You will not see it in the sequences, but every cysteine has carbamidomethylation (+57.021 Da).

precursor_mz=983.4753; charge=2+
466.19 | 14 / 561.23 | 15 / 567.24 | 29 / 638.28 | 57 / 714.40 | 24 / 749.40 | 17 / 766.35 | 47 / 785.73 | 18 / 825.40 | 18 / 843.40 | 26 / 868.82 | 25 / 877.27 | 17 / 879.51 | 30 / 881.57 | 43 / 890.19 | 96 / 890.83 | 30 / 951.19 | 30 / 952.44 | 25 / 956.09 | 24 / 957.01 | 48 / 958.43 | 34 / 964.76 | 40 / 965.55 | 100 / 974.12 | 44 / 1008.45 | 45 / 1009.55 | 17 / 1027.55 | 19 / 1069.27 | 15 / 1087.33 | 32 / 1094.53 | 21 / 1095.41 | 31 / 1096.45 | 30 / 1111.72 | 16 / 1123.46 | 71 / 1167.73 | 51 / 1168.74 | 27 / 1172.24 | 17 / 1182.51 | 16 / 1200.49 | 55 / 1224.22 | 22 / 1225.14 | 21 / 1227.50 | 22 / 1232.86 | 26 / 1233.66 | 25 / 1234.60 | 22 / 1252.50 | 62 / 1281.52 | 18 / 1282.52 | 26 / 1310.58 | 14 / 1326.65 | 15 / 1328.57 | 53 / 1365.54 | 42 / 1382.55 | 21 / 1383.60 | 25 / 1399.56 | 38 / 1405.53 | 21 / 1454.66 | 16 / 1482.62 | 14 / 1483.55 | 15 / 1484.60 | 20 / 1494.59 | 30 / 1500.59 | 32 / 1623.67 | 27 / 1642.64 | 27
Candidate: TQLEELEDELQATEDAK[Label:2H(4)]
Conf.: near certain
PTMs: a SILAC label on K17 | Molecular formula: C81H128[2H]4N20O36 | Calculated monoisotopic mass: 1964.9364 Da | Mass error: -0.2 ppm | Explained intensity: 47% | Bond coverage: 12 of 16 | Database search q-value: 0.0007 | Observed mass: 1964.936 Da
Marked peaks: 466.19 y4, 567.24 y5, 638.28 y6, 766.35 y7, 879.51 y8, 1008.45 y9, 1123.46 y10, 1252.50 y11, 1365.54 y12, 1494.59 y13, 1623.67 y14, 868.82 y15++, 714.40 b6, 843.40 b7, 958.43 b8, 1087.33 b9, 1200.49 b10, 1328.57 b11, 1399.56 b12, 1500.59 b13, 825.40 b7-H2O, 1182.51 b10-H2O, 1310.58 b11-H2O, 1382.55 b12-NH3, 1482.62 b13-H2O, 1483.55 b13-NH3, 974.12 prec-H2O++, 1009.55 y9 13C

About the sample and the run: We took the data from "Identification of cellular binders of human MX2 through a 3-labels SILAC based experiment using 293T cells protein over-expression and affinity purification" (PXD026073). Species of origin: Homo sapiens. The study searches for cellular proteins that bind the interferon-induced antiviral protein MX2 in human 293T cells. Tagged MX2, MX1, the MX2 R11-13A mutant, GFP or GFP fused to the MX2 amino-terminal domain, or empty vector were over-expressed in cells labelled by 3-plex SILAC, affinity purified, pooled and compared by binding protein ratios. Recorded for this sample: strain: 293T; material: cell lysate; extract: streptavidin affinity purification. enzyme=trypsin. The experiment used LTQ Orbitrap Velos as its mass spectrometer. Fragments were measured at unit resolution, so match them within 0.5 m/z.